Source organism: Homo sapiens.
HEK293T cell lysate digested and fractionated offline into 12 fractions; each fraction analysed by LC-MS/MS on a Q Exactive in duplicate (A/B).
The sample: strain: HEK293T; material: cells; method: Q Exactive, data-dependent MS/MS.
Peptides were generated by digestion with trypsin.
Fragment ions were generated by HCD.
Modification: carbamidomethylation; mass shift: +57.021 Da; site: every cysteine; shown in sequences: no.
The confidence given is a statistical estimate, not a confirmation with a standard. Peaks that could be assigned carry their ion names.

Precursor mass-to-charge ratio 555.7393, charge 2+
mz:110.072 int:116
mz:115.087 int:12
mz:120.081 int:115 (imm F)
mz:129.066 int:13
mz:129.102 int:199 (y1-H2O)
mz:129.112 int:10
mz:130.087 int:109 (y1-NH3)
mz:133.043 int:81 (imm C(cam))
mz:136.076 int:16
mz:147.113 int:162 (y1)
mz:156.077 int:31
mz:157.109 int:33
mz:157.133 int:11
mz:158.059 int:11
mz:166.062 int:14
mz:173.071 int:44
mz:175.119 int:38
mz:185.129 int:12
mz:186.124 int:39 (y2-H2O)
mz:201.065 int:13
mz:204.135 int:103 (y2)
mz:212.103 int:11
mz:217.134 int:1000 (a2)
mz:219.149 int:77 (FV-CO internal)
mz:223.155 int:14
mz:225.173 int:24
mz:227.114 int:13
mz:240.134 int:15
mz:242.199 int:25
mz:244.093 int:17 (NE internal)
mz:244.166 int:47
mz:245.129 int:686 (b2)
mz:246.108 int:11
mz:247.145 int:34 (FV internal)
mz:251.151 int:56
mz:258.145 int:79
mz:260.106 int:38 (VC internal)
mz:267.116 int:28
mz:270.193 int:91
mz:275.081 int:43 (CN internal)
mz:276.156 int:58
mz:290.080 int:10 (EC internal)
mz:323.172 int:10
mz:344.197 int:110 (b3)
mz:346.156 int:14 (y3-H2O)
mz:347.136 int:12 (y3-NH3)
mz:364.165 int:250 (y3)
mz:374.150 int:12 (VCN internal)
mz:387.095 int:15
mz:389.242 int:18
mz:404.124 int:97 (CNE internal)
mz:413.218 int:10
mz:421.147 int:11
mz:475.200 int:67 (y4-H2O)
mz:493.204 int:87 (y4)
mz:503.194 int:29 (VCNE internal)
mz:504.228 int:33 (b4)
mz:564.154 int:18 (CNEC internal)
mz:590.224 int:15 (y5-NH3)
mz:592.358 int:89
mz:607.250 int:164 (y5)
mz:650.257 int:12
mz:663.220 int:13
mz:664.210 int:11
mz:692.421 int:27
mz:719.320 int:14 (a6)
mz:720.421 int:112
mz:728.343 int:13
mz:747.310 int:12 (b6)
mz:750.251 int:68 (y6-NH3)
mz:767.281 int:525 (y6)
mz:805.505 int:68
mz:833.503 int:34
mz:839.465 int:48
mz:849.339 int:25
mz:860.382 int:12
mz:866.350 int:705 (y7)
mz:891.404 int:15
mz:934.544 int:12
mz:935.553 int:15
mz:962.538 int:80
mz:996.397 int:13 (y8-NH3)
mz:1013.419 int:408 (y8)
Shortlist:
- PFVCNECGK (secure, 99%)
PTMs: only the fixed ones
Formula: C46H71N13O15S2
Theoretical neutral mass: 1109.4634 Da
Error: +0.6 ppm
Backbone bonds with an ion: 8 of 8
Observed mass: 1109.464 Da